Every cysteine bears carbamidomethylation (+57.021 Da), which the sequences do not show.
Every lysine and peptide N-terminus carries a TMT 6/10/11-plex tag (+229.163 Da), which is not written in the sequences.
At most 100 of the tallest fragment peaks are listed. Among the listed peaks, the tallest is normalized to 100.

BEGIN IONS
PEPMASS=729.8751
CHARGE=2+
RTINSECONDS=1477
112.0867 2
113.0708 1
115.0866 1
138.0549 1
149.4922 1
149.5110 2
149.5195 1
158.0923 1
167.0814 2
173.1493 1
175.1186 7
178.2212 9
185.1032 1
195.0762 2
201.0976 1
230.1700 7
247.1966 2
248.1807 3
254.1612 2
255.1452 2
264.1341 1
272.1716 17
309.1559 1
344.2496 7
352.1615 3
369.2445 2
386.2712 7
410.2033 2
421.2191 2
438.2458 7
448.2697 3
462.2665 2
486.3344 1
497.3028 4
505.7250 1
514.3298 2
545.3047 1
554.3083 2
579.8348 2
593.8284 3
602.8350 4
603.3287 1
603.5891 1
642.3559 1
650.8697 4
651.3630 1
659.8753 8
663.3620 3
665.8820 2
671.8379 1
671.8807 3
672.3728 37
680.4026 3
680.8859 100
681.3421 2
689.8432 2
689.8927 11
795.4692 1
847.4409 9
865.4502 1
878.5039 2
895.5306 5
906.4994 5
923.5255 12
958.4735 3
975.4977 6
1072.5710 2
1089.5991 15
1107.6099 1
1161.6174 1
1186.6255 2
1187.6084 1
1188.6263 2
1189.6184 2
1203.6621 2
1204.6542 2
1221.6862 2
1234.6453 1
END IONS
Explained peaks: 112.09: imm(R-NH3), 158.09: y1-NH3, 175.12: y1, 230.17: intact tag, 254.16: y2-H2O, 255.15: y2-NH3, 272.17: y2, 386.27: b1, 410.20: internal-QPSP, 438.25: y4-H3PO4, 462.27: b6++, 486.33: a2, 497.30: b2-NH3, 514.33: b2, 545.30: b8-H3PO4++, 593.83: b9-H3PO4++, 663.36: y6-H3PO4, 680.40: b4-H2O, 680.89: prec-H3PO4++, 795.47: b5, 847.44: y8-H3PO4, 895.53: a6, 906.50: b6-NH3, 923.53: b6, 975.50: y9-H3PO4, 1089.60: b8-H3PO4
Suggested sequence: RQPSPQPS[+79.9663]PR
Posterior probability: 99%
Close rivals: -
Modifications: phosphorylation on S8
Elemental formula: C56[13C]4H101N19[15N]O20P
Theoretical neutral mass: 1457.7343 Da
Precursor error: +0.9 ppm
Matched intensity: 59%
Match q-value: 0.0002
Protein: Serine/arginine repetitive matrix protein 2 (Srrm2, Q8BTI8)
Position in protein: 2653-2662
Observed mass: 1457.736 Da
Residues whose order the peaks leave open: P3-P5, P7-S8

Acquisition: The biological material was derived from Mus musculus. Experimental condition: strain: mouse embryonic fibroblasts; material: cells; medium: 25 mM glucose medium; extract: Fe-NTA phosphopeptide enrichment; mixed genotypes: IRE1 knockout and IRE1 knockout with IRE1-HA re-expression. Enzymatic digestion was performed using trypsin. These are HCD spectra acquired on Orbitrap Fusion Lumos.